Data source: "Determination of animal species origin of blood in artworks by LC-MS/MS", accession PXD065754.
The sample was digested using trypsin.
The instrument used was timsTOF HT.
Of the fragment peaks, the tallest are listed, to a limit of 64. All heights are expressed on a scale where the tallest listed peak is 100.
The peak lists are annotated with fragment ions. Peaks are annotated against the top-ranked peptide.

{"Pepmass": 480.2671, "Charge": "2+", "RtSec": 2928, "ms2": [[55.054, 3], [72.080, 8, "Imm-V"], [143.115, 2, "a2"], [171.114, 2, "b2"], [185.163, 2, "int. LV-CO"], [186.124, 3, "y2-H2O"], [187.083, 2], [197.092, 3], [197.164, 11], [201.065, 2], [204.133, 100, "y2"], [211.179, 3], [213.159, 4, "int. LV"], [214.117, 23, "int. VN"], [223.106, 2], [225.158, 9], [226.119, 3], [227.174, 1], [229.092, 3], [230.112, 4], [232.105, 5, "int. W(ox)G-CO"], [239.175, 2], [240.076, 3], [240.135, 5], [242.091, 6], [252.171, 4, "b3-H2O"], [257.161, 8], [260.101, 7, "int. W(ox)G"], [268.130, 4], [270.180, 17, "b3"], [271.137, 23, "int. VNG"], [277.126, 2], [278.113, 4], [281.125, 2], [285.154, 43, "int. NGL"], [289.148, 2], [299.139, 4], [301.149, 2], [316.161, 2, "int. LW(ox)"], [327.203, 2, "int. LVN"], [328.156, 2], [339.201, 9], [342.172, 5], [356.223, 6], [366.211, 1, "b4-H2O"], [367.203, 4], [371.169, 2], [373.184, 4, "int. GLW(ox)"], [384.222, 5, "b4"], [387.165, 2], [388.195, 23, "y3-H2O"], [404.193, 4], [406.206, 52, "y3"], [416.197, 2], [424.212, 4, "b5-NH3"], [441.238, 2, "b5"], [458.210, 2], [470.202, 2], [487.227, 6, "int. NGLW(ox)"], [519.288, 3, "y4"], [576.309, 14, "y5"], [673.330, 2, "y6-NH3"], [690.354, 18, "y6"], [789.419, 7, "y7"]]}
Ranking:
1) GLVNGLW(ox)GK (0.90)
Modifications: oxidation on W7; Calculated monoisotopic mass: 958.5236 Da; Mass error: -4.1 ppm; Intensity explained: 75%; Species: Felis catus; Residues whose order the peaks leave open: G1-L2, G8-K9